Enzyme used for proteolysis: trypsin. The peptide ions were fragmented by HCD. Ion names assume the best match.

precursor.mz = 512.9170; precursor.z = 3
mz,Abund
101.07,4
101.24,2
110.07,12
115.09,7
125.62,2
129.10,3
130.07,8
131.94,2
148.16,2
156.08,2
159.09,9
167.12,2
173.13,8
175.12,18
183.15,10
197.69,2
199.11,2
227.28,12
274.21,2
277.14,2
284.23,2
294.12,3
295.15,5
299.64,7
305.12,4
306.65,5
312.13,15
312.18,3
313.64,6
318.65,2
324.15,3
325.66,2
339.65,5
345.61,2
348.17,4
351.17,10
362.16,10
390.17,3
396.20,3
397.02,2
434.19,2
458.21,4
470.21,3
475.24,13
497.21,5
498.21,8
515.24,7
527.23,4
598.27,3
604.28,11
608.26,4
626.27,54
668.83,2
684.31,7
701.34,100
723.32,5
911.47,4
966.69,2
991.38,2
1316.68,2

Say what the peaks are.
y1+ at 175.12 | y2+ at 312.18 | y3+ at 475.24 | y4+ at 604.28 | y5+ at 701.34 | y5++ at 351.17 | y7+ at 911.47 | b3+ at 312.13 | b4+ at 498.21 | b5+ at 626.27 | b5++ at 313.64 | b6+ at 723.32 | b6++ at 362.16 | y2-NH3+ at 295.15 | y3-NH3+ at 458.21 | y5-NH3+ at 684.31 | b3-H2O+ at 294.12 | b5-H2O+ at 608.26 | b5-NH3++ at 305.12 | a4+ at 470.21 | a5+ at 598.27 | int(HW) at 324.15 | int(PEY) at 390.17 | int(PEYH) at 527.23 | immonium Q at 101.07 | immonium H at 110.07 | immonium W at 159.09

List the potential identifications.
SSHWQPLPEYHR (confident, 99%)

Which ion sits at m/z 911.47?
You are looking at y7+ at m/z 911.47, which corresponds to the last 7 residues (PLPEYHR), charge 1+.

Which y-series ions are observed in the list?
y1, y2, y3, y4, y5 and y7.